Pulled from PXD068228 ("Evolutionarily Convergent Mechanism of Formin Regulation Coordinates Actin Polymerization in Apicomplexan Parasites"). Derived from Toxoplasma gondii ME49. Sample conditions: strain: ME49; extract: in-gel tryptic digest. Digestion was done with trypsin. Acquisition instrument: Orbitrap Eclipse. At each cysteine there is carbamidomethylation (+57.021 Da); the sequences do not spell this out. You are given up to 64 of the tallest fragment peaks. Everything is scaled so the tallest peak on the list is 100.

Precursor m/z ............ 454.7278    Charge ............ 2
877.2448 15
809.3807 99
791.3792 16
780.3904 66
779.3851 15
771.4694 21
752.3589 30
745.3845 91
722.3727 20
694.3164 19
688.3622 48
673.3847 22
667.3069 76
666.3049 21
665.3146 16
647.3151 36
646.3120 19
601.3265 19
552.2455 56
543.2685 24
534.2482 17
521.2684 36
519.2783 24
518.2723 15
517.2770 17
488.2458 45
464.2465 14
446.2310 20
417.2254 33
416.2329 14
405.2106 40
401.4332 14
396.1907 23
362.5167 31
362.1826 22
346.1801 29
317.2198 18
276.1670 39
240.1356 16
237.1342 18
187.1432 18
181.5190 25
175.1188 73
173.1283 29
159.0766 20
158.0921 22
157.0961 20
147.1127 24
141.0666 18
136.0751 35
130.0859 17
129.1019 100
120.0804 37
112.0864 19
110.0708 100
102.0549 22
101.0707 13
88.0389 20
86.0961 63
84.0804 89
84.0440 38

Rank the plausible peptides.
* VGSLM[Oxidation]ETR [high, 99%]

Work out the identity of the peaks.
84.0440 (E-H2O immonium), 86.0961 (L/I immonium), 102.0549 (E immonium), 112.0864 (R-NH3 immonium), 129.1019 (a2+), 157.0961 (b2+), 158.0921 (y1-NH3+), 175.1188 (y1+), 276.1670 (y2+), 396.1907 (y7-H2O++), 405.2106 (y3+), 488.2458 (y4-CH4SO+), 552.2455 (y4+), 601.3265 (y5-CH4SO+), 647.3151 (y5-H2O+), 688.3622 (y6-CH4SO+), 745.3845 (y7-CH4SO+), 752.3589 (y6+), 791.3792 (y7-H2O+), 809.3807 (y7+)

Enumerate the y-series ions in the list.
y1, y2, y3, y4, y6 and y7.